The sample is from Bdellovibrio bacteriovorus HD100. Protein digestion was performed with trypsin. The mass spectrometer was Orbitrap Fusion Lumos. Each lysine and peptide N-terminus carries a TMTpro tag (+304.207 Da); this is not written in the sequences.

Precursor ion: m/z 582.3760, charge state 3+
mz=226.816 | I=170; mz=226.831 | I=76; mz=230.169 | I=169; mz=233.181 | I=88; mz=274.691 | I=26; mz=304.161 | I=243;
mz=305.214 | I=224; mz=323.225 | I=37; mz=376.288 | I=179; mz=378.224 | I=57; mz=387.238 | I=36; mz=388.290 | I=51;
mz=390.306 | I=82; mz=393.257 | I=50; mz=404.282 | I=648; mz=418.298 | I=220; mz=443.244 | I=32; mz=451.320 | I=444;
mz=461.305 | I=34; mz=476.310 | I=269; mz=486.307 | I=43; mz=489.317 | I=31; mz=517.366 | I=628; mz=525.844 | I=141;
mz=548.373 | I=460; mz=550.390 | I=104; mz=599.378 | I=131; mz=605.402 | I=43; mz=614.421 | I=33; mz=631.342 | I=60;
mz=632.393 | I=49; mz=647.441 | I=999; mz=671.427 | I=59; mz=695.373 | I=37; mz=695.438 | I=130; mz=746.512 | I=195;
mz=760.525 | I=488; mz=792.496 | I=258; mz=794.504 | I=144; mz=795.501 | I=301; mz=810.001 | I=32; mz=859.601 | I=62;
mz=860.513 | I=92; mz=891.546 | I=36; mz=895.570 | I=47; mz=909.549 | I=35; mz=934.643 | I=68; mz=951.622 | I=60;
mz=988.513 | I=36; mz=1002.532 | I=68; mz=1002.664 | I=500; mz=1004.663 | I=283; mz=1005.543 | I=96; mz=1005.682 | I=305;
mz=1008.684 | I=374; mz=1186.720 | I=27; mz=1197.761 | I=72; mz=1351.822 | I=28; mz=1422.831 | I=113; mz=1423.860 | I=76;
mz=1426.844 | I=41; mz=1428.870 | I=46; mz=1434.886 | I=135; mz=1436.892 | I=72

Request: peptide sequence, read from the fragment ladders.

Precursor record: m/z 582.3760 | charge 3+ | neutral mass 1744.106 Da.

y series, C-terminal residue first, counted from water plus a proton (19.018):
y1 451.320: +432.302 = K(+304.21)
y2 548.373: +97.053 = P
y3 695.438: +147.065 = F
y4 794.504: +99.066 = V
y5 909.549: +115.045 = D
Mass difference, last y ion to MH+: 835.56 = a gap consistent with K(+304.21) + V, after taking off the terminal +304.21

b series, reading in from the N-terminus, initial value a proton (1.007):
b1 404.282: +403.275 = V with the terminal +304.21
b3 951.622: +547.340 = a gap consistent with D + K(+304.21)
b5 1197.761: +246.139 = a gap consistent with F + V
Difference between MH+ less water and the last b ion: 529.34 = a gap consistent with K(+304.21) + P

b 404.282 plus y 909.549 differs from the neutral mass plus two protons by 432.29 = K(+304.21)

VKDVFPK is the matched peptide, and its calculated mass is 1744.107 Da.

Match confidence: confident, 99%
Fragment annotation:
- 274.691: y2++
- 305.214: whole tag
- 376.288: a1
- 404.282: b1
- 451.320: y1
- 476.310: b3++
- 525.844: b4++
- 548.373: y2
- 599.378: b5++
- 671.427: y6++
- 695.438: y3
- 794.504: y4
- 909.549: y5
- 951.622: b3
- 1197.761: b5